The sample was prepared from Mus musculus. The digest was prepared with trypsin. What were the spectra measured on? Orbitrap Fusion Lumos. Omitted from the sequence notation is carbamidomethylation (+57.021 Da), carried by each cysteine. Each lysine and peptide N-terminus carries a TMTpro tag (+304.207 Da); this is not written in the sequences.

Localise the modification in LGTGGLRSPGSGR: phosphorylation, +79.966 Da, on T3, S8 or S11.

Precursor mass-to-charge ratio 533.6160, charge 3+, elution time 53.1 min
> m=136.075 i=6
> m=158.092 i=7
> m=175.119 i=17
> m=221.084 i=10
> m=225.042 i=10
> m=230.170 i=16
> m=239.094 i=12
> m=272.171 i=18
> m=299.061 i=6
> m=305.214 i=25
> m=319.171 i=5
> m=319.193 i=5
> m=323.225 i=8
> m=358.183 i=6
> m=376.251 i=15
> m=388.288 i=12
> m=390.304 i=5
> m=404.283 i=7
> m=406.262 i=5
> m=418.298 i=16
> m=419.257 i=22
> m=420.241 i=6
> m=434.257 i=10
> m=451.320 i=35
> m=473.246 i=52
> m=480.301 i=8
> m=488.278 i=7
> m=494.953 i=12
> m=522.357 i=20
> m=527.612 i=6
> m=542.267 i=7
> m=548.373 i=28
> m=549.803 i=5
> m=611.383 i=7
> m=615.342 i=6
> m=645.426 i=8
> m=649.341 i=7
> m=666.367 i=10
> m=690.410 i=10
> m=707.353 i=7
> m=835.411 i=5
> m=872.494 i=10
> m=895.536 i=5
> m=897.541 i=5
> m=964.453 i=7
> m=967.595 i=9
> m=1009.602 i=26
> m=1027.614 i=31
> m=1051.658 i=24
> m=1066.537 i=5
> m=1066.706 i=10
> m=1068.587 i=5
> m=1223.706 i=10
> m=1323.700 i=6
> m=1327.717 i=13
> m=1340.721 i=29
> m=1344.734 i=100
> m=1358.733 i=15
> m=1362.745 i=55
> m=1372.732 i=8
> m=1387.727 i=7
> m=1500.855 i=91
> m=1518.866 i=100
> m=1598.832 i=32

Answer: S8 (LGTGGLRS[Phospho]PGSGR). There is a fit between y3 at 319.171 and y5 at 473.246 and S8, and none between y3 at 319.171 and y5 at 473.246 and S11. Modification at S8 explains b7²⁺ at 480.301 and b5 at 690.410; modification at T3 does not.

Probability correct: 0.99
Identified fragments:
mz,ion
158.09,y1-NH3
175.12,y1
305.21,whole tag
319.17,y3
358.18,y4-H2O
390.30,a1
418.30,b1
473.25,y5
480.30,b7²⁺
527.61,parent-H2O³⁺
542.27,y6-H3PO4
548.37,a3
690.41,b5
1598.83,parent